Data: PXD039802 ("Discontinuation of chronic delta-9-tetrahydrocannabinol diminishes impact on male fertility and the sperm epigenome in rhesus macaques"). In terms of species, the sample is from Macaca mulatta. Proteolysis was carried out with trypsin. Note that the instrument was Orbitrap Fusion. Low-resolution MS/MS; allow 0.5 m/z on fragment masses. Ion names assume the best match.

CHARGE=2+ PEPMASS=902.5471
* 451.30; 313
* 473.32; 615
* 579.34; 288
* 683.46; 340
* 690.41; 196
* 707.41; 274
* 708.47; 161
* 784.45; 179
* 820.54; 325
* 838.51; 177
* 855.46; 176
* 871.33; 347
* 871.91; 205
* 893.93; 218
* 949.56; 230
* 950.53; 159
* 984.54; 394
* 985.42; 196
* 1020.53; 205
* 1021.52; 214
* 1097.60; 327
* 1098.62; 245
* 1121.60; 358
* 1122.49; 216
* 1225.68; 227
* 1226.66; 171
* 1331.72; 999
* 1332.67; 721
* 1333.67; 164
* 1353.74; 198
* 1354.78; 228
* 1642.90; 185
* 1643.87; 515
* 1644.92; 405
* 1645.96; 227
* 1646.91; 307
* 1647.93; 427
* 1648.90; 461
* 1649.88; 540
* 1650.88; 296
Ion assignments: {"y(1) +K[TMTpro]": 451.30, "y(2) +Q": 579.34, "y(3) +Q": 707.41, "y(4) +I": 820.54, "y(5) +E": 949.56, "y(6) +A": 1020.53, "y(7) +T": 1121.60, "y(9) +PL": 1331.72, "b(2) +[TMTpro]-PA": 473.32, "b(4) +PL": 683.46, "b(5) +T": 784.45, "b(6) +A": 855.46, "b(7) +E": 984.54, "b(8) +I": 1097.60, "b(9) +Q": 1225.68, "b(10) +Q": 1353.74, "y(3)-17": 690.41, "b(6)-17": 838.51, "y(3) M+1": 708.47, "y(5) M+1": 950.53, "b(7) M+1": 985.42, "b(8) M+1": 1098.62, "y(7) M+1": 1122.49, "b(9) M+1": 1226.66, "y(9) M+1": 1332.67}
Peptide matches:
#1 [TMTpro]-PAPLTAEIQQK[TMTpro] (0.99)
Mods: a TMTpro tag on the N-terminus and a TMTpro tag on K11 | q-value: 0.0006 | Measured neutral mass: 1803.080 Da | Order not shown by the fragments: P1-A2, P3-L4